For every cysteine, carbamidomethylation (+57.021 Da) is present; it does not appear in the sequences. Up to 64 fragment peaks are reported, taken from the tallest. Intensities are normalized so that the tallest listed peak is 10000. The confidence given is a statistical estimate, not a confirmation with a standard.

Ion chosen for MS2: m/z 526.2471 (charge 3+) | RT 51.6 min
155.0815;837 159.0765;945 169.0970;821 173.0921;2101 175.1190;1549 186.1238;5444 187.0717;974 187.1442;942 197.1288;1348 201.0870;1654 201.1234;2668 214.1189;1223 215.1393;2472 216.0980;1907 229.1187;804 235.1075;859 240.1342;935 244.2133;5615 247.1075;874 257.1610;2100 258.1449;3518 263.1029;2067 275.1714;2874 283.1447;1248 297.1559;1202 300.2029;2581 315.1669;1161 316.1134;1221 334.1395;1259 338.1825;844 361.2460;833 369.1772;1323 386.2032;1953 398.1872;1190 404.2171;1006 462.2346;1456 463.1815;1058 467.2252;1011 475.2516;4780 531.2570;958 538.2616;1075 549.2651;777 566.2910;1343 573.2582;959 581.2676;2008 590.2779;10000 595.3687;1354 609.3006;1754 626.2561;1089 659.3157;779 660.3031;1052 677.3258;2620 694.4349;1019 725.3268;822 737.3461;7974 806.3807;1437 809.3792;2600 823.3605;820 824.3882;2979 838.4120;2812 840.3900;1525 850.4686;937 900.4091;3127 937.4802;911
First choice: GKEFSQYFDAEQK
Assignment confidence: very strong, 99%
Molecular formula: C71H101N17O24
Monoisotopic mass: 1575.7205 Da
Mass error: -0.7 ppm
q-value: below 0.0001
Observed mass: 1575.719 Da
Order not shown by the fragments: G1-K2, Q12-K13
Labelled peaks: 275.17: y2, 404.22: y3, 475.25: y4, 590.28: y5, 737.35: y6, 369.18: y6^2, 900.41: y7, 186.12: b2, 315.17: b3, 462.23: b4, 549.27: b5, 677.33: b6, 840.39: b7, 257.16: y2-H2O, 258.14: y2-NH3, 386.20: y3-H2O, 169.10: b2-NH3, 297.16: b3-H2O, 531.26: b5-H2O, 659.32: b6-H2O, 660.30: b6-NH3, 823.36: b7-NH3, 159.08: internal DA-CO, 173.09: internal AE-CO, 187.07: internal DA, 201.09: internal AE, 216.10: internal SQ, 235.11: internal FS, 263.10: internal FD, 316.11: internal DAE, 334.14: internal FDA, 463.18: internal FDAE

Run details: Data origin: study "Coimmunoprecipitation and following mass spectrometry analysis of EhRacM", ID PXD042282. Taxonomy: Entamoeba histolytica HM-1:IMSS. Proteolysis was carried out with trypsin. Mass spectrometer: Orbitrap Fusion Lumos.